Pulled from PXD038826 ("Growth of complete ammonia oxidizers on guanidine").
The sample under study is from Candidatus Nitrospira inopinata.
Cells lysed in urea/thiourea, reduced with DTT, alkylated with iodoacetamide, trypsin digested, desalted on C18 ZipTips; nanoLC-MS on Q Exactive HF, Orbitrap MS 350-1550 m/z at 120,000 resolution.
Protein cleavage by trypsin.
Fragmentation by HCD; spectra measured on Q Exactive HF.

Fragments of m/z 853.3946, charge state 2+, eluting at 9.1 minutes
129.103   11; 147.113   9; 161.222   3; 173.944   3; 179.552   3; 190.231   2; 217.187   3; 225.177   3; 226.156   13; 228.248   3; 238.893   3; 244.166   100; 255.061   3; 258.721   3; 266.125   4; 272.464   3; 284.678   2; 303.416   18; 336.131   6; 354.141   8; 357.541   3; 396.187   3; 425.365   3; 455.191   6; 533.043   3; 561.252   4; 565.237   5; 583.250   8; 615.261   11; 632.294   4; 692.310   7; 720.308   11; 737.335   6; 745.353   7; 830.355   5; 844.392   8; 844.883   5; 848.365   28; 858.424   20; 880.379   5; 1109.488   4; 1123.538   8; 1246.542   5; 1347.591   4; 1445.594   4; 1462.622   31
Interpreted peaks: 147.113 = y1 +K, 244.166 = y2 +P, 561.252 = y5 +SDD, 858.424 = y8 +PTV, 1123.538 = y10 +HQ, 745.353 = y13^2+ +HTQ, 354.141 = b3 +SEH, 455.191 = b4 +T, 583.250 = b5 +Q, 720.308 = b6 +H, 848.365 = b7 +Q, 1347.591 = b12, 1462.622 = b13 +D, 129.103 = y1-H2O, 226.156 = y2-H2O, 336.131 = b3-H2O, 565.237 = b5-H2O, 830.355 = b7-H2O, 1445.594 = b13-NH3, 692.310 = a6, 844.392 = parent-H2O^2+, 844.883 = parent-NH3^2+, 266.125 = QH internal, 615.261 = PTVSDD internal
Putative IDs: {"SEHTQHQPTVSDDPK": "99%"}
PTMs: none
Formula: C70H108N22O28
Theoretical neutral mass: 1704.7703 Da
Precursor mass error: +2.5 ppm
Explained intensity: 79%
Cleavages seen: 10 of 14
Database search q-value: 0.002
Species: Candidatus Nitrospira
Measured neutral mass: 1704.775 Da
Order not shown by the fragments: S1-E2, P8-V10, S11-D12